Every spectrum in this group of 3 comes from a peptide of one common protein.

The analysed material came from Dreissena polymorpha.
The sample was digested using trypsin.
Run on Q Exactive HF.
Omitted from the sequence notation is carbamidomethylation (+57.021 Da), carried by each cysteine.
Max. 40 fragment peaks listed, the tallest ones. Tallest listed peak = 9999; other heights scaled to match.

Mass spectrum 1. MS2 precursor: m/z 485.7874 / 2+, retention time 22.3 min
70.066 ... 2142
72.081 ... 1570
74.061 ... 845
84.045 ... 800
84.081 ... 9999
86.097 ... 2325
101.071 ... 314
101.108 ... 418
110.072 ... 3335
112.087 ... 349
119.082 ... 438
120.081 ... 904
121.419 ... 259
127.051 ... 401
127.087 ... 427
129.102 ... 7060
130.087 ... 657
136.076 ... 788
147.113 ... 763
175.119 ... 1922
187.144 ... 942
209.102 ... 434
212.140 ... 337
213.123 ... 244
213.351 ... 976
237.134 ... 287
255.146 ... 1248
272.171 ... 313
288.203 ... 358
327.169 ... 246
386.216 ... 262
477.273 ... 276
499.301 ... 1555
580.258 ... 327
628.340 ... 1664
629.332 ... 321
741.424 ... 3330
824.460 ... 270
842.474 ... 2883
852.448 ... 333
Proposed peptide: KTLEINPR [almost certain, 99%]
Peak assignments: imm K-NH3 = 84.081, y6 = 741.424, y7 = 842.474, imm L/I = 86.097, imm P = 70.066, y1 = 175.119, y5 = 628.340, y4 = 499.301, y2-NH3 = 255.146, imm T = 74.061, imm E-H2O = 84.045, a1 = 101.108, imm R-NH3 = 112.087, b2-H2O = 212.140, y2 = 272.171, parent-NH3++ = 477.273, y7-H2O = 824.460, y3 = 386.216, b2-NH3 = 213.123

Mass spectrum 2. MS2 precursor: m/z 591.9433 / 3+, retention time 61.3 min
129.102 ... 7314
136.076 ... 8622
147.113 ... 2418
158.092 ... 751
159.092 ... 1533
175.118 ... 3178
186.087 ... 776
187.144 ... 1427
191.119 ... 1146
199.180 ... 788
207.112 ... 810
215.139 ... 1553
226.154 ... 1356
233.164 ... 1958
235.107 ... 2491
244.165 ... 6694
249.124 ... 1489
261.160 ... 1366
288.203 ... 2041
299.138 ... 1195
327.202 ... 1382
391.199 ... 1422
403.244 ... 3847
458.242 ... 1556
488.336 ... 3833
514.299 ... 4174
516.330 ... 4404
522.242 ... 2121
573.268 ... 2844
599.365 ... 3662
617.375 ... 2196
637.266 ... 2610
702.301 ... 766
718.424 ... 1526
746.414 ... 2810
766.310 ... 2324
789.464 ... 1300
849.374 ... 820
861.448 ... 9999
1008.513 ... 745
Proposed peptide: RVFITEDFEDMM[Oxidation]PK [highly likely, 95%]
Peak assignments: b7 = 861.448, y1-H2O = 129.102, y2 = 244.165, b4 = 516.330, b3 = 403.244, a4 = 488.336, b5-H2O = 599.365, y5-CH4SO = 573.268, b6 = 746.414, y5 = 637.266, y1 = 147.113, y6 = 766.310, b5 = 617.375, y4 = 522.242, int. FI-CO = 233.164, y4-CH4SO = 458.242, int. IT = 215.139, a6 = 718.424, int. IT-CO = 187.144, y3 = 391.199, y3-CH4SO = 327.202, int. FI = 261.160, y2-H2O = 226.154, y7-CH4SO = 849.374, b8 = 1008.513

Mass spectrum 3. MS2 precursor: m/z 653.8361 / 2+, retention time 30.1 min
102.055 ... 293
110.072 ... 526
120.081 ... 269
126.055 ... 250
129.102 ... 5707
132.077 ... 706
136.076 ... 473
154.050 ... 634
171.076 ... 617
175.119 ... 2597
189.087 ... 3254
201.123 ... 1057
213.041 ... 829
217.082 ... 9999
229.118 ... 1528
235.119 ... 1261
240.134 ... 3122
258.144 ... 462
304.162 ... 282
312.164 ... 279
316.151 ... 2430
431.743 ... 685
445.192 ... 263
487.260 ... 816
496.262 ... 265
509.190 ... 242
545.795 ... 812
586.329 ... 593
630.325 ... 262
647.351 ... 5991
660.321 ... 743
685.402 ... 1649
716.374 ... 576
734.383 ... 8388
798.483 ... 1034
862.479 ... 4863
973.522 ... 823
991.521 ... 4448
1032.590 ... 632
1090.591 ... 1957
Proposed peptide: SEVEKSPFVER [almost certain, 99%]
Peak assignments: b2 = 217.082, y6 = 734.383, y5 = 647.351, y7 = 862.479, y8 = 991.521, a2 = 189.087, int. EK-H2O = 240.134, y1 = 175.119, b3 = 316.151, y9 = 1090.591, int. EV = 229.118, int. EV-CO = 201.123, y8-H2O++ = 487.260, y9++ = 545.795, b6 = 660.321, y7++ = 431.743, y6-H2O = 716.374, int. EK = 258.144, imm E = 102.055, y2 = 304.162, imm F = 120.081, y8++ = 496.262, b4 = 445.192, y5-NH3 = 630.325

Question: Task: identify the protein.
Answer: Histidine kinase/HSP90-like ATPase domain-containing protein (DPMN_005153, A0A9D4MS56).

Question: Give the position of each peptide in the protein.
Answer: RVFITEDFEDMMPK (416-429), SEVEKSPFVER (547-557), KTLEINPR (683-690).

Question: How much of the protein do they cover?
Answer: A total of 33 of 798 residues (4%).